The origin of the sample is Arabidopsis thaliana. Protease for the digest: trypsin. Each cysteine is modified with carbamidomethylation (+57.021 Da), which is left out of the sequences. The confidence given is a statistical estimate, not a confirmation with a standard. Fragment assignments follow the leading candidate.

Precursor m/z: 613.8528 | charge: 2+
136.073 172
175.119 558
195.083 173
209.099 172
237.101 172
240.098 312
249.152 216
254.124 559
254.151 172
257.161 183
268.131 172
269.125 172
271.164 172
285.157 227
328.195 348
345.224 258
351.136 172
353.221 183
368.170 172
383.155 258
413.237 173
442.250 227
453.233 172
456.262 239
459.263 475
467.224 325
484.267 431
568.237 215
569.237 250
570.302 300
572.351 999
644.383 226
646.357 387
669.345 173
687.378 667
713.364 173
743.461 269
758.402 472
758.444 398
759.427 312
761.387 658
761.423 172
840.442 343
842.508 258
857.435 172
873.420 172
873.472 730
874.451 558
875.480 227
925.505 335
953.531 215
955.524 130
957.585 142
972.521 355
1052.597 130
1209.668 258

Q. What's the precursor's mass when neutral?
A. The m/z less the proton mass (1.00728), all multiplied by 2, is 1225.691 Da.

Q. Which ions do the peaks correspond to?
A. 175.119 y1, 644.383 y5, 743.461 y6, 842.508 y7, 484.267 b4, 840.442 b7, 953.531 b8, 1052.597 b9, 257.161 y2-NH3, 254.124 b2-NH3, 368.170 b3-NH3

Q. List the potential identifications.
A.
  NRNVVEQLVR: 99%

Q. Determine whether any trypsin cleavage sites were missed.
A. 1 skipped, after R2.